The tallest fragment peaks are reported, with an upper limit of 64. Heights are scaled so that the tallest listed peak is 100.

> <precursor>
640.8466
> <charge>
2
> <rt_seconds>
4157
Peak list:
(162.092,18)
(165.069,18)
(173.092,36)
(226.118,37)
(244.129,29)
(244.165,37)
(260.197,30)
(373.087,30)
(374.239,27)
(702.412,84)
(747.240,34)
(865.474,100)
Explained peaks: 173.09 b2, 244.13 internal-DK, 260.20 y2, 374.24 y3, 702.41 y6, 865.47 y7
Assignment: TADKYNITNLK, probability 99%
Elemental formula: C56H93N15O19 | Bond coverage: 5 of 10 | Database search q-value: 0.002

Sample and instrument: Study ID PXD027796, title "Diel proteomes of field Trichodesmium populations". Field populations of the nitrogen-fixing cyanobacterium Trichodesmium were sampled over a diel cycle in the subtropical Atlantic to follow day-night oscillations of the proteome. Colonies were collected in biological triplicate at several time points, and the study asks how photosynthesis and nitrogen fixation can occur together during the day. The sample: organism: Trichodesmium; material: colonies of mixed morphology; setting: open ocean surface, subtropical Atlantic; extract: SDS protein extract, tryptic digest. enzyme=trypsin. The spectra were recorded on Q Exactive HF.